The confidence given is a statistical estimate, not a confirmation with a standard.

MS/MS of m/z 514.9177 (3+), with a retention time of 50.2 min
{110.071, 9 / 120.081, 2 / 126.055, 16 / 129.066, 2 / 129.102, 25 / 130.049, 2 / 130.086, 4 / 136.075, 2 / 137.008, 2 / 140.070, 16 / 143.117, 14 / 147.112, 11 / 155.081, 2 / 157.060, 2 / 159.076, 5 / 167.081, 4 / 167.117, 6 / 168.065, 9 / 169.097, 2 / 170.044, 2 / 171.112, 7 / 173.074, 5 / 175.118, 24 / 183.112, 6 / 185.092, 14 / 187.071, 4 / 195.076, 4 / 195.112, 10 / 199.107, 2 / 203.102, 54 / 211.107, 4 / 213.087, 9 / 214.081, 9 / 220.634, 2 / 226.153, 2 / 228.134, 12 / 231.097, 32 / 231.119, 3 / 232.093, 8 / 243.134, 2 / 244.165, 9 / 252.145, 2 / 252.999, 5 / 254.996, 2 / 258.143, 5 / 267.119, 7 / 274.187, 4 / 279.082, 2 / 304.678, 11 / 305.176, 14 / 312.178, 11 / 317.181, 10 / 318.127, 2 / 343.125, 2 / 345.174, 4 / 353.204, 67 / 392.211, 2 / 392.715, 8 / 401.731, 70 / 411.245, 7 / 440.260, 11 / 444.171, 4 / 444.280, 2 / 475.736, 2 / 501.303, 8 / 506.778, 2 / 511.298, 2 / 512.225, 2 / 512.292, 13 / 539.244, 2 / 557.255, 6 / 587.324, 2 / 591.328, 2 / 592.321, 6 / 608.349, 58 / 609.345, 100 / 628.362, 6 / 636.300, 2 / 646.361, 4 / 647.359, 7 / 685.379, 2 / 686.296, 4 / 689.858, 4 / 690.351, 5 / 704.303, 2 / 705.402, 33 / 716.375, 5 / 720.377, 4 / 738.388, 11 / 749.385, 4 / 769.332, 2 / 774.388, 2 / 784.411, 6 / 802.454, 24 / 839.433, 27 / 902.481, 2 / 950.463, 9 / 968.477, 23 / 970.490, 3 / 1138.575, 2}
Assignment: TESSGIETEPTVHR
Assignment confidence: confident, 99%
Formula: C63H103N19O26; Calculated monoisotopic mass: 1541.7322 Da; Share of listed intensity explained: 40%
Ion assignments:
- y5, 609.35
- a2, 203.10
- b2, 231.10
- y7, 839.43
- y1, 175.12
- y8, 968.48
- y5^2+, 305.18
- y4, 512.29
- y2, 312.18
- y6, 738.39
- internal SSG-H2O, 214.08
- y8-H2O, 950.46
- b2-H2O, 213.09
- H immonium, 110.07
- internal SSG, 232.09
- y3, 411.25
- y5-NH3, 592.32
- b6-H2O, 557.26
- internal SGI, 258.14
- internal SSGI, 345.17
- b7-H2O, 686.30
- y6-H2O, 720.38
- b5-H2O, 444.17
- b3, 318.13
- b7, 704.30
- y5-H2O, 591.33
- y8-H2O^2+, 475.74
- y10, 1138.58
Likely also present: LNPPPAPPAR [z=2] - b2 228.13, y4 440.26, y5 511.30, y6 608.35, y7 705.40, y8 802.45

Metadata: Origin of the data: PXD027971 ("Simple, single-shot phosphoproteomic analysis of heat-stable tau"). Species listed for the study: Macaca mulatta and Rattus norvegicus. The sample: material: dorsolateral prefrontal cortex; time: 15.5 years of age; age group: young; extract: heat-stable fraction, total lysate (unenriched). The protein sample was treated with trypsin for digestion. Instrument of acquisition: Q Exactive.